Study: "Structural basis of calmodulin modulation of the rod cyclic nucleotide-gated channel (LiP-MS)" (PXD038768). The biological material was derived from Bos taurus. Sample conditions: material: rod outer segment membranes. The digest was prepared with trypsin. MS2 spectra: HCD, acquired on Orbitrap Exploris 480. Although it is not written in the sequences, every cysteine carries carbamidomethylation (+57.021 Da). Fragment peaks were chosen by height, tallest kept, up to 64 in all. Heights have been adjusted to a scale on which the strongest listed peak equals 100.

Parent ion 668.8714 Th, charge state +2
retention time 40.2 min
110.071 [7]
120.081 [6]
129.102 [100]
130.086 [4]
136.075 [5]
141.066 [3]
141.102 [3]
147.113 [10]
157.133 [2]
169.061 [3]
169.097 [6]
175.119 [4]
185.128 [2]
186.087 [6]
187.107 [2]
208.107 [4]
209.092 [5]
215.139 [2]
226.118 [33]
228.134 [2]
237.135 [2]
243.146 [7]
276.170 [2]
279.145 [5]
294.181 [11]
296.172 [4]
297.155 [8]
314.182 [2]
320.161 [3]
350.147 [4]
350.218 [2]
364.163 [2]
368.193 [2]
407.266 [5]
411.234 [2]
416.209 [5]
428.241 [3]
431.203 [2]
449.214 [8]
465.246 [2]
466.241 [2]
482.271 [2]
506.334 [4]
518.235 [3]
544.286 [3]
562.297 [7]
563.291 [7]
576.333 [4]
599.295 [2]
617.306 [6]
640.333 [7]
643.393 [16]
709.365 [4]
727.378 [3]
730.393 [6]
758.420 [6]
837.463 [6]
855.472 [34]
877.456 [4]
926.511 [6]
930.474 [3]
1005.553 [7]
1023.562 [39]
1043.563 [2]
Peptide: ANKPAPN(+0.98)HVIFK (prob. 99%)
Calculated mass: 1335.7299 Da | Share of listed intensity explained: 74% | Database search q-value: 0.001 | From protein: S-arrestin (SAG, P08168) | Protein positions: 3-14 | Taxon: Bos taurus
Ion assignments:
110.071 [7] = imm(H)
120.081 [6] = imm(F)
129.102 [100] = y1-H2O
130.086 [4] = y1-NH3
136.075 [5] = unknown
141.066 [3] = unknown
141.102 [3] = internal-PA-CO
147.113 [10] = y1
157.133 [2] = unknown
169.061 [3] = b2-NH3
169.097 [6] = internal-PA
175.119 [4] = unknown
185.128 [2] = unknown
186.087 [6] = b2
187.107 [2] = unknown
208.107 [4] = unknown
209.092 [5] = unknown
215.139 [2] = unknown
226.118 [33] = unknown
228.134 [2] = unknown
237.135 [2] = internal-HV
243.146 [7] = internal-NK
276.170 [2] = y2-H2O
279.145 [5] = unknown
294.181 [11] = y2
296.172 [4] = b3-H2O
297.155 [8] = b3-NH3
314.182 [2] = b3
320.161 [3] = unknown
350.147 [4] = internal-PN(+0.98)H
350.218 [2] = internal-HVI
364.163 [2] = unknown
368.193 [2] = unknown
407.266 [5] = y3
411.234 [2] = b4
416.209 [5] = b8++
428.241 [3] = y7++
431.203 [2] = unknown
449.214 [8] = internal-PN(+0.98)HV
465.246 [2] = b5-NH3
466.241 [2] = unknown
482.271 [2] = b5
506.334 [4] = y4
518.235 [3] = internal-PAPN(+0.98)H
544.286 [3] = unknown
562.297 [7] = b6-NH3
563.291 [7] = unknown
576.333 [4] = y10++
599.295 [2] = unknown
617.306 [6] = internal-PAPN(+0.98)HV
640.333 [7] = unknown
643.393 [16] = y5
709.365 [4] = internal-PN(+0.98)HVIF
727.378 [3] = unknown
730.393 [6] = unknown
758.420 [6] = y6
837.463 [6] = unknown
855.472 [34] = y7
877.456 [4] = unknown
926.511 [6] = y8
930.474 [3] = b9
1005.553 [7] = unknown
1023.562 [39] = y9
1043.563 [2] = b10